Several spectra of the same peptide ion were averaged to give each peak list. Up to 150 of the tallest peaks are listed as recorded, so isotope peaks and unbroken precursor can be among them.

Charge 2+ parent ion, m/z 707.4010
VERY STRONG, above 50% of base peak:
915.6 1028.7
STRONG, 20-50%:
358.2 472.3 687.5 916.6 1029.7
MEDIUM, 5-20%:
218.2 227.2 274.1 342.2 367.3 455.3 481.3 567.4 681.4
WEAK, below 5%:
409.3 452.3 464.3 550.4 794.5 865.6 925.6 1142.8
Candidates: {"SANILLDENLLAK": 0.90}
Modified residues: none
Chemical formula: C62H108N16O21
Cleavages seen: 4 of 12
Labelled peaks:
- 218.2: y2
- 687.5: y6
- 915.6: y8
- 1028.7: y9
- 481.3: b5-18
- 358.2: a4
- 916.6: y8 isotope
- 1029.7: y9 isotope

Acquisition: Sample organism: Zea mays. For these spectra the fragmentation method was HCD. Fragment tolerance: 0.5 m/z.